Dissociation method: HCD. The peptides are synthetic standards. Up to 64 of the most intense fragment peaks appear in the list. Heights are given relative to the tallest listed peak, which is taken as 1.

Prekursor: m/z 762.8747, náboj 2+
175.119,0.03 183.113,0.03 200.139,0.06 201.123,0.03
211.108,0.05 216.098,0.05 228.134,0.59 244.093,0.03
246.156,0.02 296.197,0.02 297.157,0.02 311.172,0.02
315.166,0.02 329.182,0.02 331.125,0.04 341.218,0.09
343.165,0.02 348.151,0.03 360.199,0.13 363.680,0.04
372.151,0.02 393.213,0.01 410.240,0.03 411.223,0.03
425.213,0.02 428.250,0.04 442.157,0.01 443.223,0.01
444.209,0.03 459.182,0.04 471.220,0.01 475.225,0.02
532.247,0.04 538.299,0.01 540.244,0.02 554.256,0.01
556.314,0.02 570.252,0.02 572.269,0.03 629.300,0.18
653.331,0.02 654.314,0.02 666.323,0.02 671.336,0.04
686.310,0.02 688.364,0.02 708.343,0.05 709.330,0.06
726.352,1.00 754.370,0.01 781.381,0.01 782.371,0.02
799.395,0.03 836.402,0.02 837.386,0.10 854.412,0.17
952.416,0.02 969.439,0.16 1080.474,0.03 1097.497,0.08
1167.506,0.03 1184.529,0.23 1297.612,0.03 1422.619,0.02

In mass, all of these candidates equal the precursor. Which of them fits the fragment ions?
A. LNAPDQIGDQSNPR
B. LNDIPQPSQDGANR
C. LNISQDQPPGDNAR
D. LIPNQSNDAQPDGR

It's C: LNISQDQPPGDNAR. The b and y ions that match come to 3 for A, 6 for B, 19 for C and 2 for D.

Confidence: 99%
Marked peaks: 175.119 (y1), 246.156 (y2), 360.199 (y3), 475.225 (y4), 532.247 (y5), 629.300 (y6), 726.352 (y7), 363.680 (y7^2+), 854.412 (y8), 969.439 (y9), 1097.497 (y10), 1184.529 (y11), 1297.612 (y12), 228.134 (b2), 341.218 (b3), 428.250 (b4), 556.314 (b5), 671.336 (b6), 799.395 (b7), 708.343 (y7-H2O), 709.330 (y7-NH3), 836.402 (y8-H2O), 837.386 (y8-NH3), 952.416 (y9-NH3), 1080.474 (y10-NH3), 540.244 (y10-H2O^2+), 1167.506 (y11-NH3), 211.108 (b2-NH3), 410.240 (b4-H2O), 411.223 (b4-NH3), 538.299 (b5-H2O), 653.331 (b6-H2O), 654.314 (b6-NH3), 781.381 (b7-H2O), 782.371 (b7-NH3), 200.139 (a2), 183.113 (int IS-H2O), 201.123 (int IS), 216.098 (int SQ), 244.093 (int QD), 297.157 (int NIS-H2O), 311.172 (int ISQ-H2O), 315.166 (int NIS), 329.182 (int ISQ), 331.125 (int SQD), 372.151 (int QDQ), 443.223 (int NISQ), 444.209 (int ISQD), 459.182 (int SQDQ)